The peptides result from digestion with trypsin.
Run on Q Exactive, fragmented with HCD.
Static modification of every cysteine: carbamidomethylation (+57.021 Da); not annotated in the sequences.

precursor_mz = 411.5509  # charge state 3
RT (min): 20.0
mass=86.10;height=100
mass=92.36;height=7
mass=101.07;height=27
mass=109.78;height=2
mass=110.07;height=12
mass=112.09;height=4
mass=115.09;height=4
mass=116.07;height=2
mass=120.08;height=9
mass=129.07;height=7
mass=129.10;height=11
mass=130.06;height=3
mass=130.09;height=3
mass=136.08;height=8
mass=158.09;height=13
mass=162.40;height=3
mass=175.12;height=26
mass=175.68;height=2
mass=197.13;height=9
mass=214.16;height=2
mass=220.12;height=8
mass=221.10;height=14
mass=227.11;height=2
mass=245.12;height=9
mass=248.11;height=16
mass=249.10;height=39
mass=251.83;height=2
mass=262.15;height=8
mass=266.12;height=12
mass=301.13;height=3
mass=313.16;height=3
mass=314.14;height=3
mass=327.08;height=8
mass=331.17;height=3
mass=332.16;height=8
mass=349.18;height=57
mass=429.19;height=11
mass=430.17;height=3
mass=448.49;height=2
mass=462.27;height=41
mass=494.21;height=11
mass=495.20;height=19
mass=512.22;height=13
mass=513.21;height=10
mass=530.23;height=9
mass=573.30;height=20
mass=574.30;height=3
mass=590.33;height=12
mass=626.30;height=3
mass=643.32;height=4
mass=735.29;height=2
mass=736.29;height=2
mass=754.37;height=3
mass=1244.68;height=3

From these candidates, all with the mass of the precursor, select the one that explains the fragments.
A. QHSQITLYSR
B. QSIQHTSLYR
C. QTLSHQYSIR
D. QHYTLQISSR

Candidate D, QHYTLQISSR. How many b and y ions match? 3 for A, 1 for B, 1 for C and 9 for D.

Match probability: 0.99
Ion assignments: Imm-L/I at 86.10; a1 at 101.07; Imm-H at 110.07; Imm-R-17 at 112.09; Imm-Y at 136.08; y1-17 at 158.09; y1 at 175.12; y2-17 at 245.12; b2-18 at 248.11; b2-17 at 249.10; y2 at 262.15; b2 at 266.12; int(HY) at 301.13; b5-18^2 at 313.16; y3-18 at 331.17; y3-17 at 332.16; y3 at 349.18; b3 at 429.19; y4 at 462.27; b4-18 at 512.22; b4-17 at 513.21; b4 at 530.23; y5-17 at 573.30; y5 at 590.33; b5 at 643.32